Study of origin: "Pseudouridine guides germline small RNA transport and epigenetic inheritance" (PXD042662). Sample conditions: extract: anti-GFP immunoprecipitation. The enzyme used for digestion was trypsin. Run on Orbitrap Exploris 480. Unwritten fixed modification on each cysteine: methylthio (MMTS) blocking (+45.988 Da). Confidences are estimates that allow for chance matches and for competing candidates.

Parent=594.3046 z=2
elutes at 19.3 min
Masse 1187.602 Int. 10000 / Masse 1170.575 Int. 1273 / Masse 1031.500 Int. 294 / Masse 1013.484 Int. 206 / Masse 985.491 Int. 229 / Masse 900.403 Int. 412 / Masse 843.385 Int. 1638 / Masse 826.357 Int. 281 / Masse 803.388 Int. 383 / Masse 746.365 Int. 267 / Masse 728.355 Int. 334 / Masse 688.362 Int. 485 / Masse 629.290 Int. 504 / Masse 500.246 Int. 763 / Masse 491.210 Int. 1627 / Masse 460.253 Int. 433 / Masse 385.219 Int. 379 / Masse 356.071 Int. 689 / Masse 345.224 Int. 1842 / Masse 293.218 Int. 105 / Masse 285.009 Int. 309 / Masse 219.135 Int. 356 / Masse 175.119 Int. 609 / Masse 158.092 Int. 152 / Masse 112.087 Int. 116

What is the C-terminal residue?
Arginine, R.

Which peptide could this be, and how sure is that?
RLDDEVN(+0.98)GLR
Est. probability: 99%

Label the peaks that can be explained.
parent (1187.602), y3 (345.224), b7 (843.385), b4 (500.246), y1 (175.119), b5 (629.290), y6 (688.362), y4 (460.253), b8 (900.403), y7 (803.388), b3 (385.219), b6 (728.355), y9 (1031.500), b7-NH3 (826.357), a9 (985.491), b9 (1013.484), y1-NH3 (158.092), immonium R-NH3 (112.087)